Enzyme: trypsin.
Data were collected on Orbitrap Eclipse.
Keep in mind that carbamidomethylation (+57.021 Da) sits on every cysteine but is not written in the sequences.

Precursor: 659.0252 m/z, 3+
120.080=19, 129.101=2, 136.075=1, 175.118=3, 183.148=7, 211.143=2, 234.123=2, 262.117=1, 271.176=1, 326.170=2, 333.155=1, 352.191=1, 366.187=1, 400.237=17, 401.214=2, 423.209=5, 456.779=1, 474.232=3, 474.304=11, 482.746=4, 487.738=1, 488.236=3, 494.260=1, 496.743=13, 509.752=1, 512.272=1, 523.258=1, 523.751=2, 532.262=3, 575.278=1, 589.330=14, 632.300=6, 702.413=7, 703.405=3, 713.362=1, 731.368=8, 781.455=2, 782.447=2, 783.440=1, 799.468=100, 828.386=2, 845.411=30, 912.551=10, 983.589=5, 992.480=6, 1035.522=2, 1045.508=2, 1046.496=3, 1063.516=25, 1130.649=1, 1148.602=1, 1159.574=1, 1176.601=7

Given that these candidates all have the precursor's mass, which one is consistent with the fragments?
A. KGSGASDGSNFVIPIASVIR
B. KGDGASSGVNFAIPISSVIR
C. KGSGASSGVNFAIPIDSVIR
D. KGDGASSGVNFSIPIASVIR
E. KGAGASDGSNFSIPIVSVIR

The peptide is KGSGASSGVNFAIPIDSVIR (C). Count the b and y ions that match: 3 for A, 2 for B, 22 for C, 2 for D and 2 for E.

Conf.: very high, 99%
Peak identities: F immonium 120.080 | y1 175.118 | internal IP-CO 183.148 | internal IP 211.143 | internal NF-CO 234.123 | internal NF 262.117 | y2-NH3 271.176 | internal PID 326.170 | internal NFA 333.155 | b9 2+ 366.187 | y7 2+ 400.237 | b5 401.214 | b10 2+ 423.209 | y8 2+ 456.779 | y4 474.304 | b11-H2O 2+ 487.738 | b11 2+ 496.743 | internal PIDSV 512.272 | b12-H2O 2+ 523.258 | b12-NH3 2+ 523.751 | b12 2+ 532.262 | b7 575.278 | y5 589.330 | b8 632.300 | y6 702.413 | b9-H2O 713.362 | b9 731.368 | y7-H2O 781.455 | y7-NH3 782.447 | y7 799.468 | b10-NH3 828.386 | b10 845.411 | y8 912.551 | y9 983.589 | b11 992.480 | a12 1035.522 | b12-H2O 1045.508 | b12-NH3 1046.496 | b12 1063.516 | y10 1130.649 | a13 1148.602 | b13-NH3 1159.574 | b13 1176.601